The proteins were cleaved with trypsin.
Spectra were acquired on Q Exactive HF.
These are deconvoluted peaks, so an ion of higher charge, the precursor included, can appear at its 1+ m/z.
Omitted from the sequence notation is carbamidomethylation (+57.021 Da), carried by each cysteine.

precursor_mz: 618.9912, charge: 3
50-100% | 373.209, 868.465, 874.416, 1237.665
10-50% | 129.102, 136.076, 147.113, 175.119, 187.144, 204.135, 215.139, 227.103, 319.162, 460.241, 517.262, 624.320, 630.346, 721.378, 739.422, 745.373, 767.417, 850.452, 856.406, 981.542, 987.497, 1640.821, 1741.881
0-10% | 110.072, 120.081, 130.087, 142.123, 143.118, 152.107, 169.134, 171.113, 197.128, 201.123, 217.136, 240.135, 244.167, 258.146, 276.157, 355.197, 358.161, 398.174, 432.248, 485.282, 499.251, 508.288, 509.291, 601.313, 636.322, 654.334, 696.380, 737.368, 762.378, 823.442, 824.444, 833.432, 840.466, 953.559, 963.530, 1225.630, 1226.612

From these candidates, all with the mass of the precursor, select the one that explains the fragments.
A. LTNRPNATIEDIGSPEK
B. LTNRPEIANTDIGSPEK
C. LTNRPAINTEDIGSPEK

A, LTNRPNATIEDIGSPEK.

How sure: 99%
Assignments: 147.11: y1+ | 276.16: y2+ | 373.21: y3+ | 460.24: y4+ | 517.26: y5+ | 630.35: y6+ | 745.37: y7+ | 874.42: y8+ | 987.50: y9+ | 1640.82: y15+ | 1741.88: y16+ | 215.14: b2+ | 485.28: b4+ | 696.38: b6+ | 767.42: b7+ | 868.47: b8+ | 981.54: b9+ | 129.10: y1-H2O+ | 130.09: y1-NH3+ | 258.15: y2-H2O+ | 355.20: y3-H2O+ | 499.25: y5-H2O+ | 856.41: y8-H2O+ | 197.13: b2-H2O+ | 850.45: b8-H2O+ | 963.53: b9-H2O+ | 187.14: a2+ | 739.42: a7+ | 840.47: a8+ | 953.56: a9+ | 143.12: int(IG-CO) | 171.11: int(IG) | 227.10: int(PE) | 358.16: int(IED)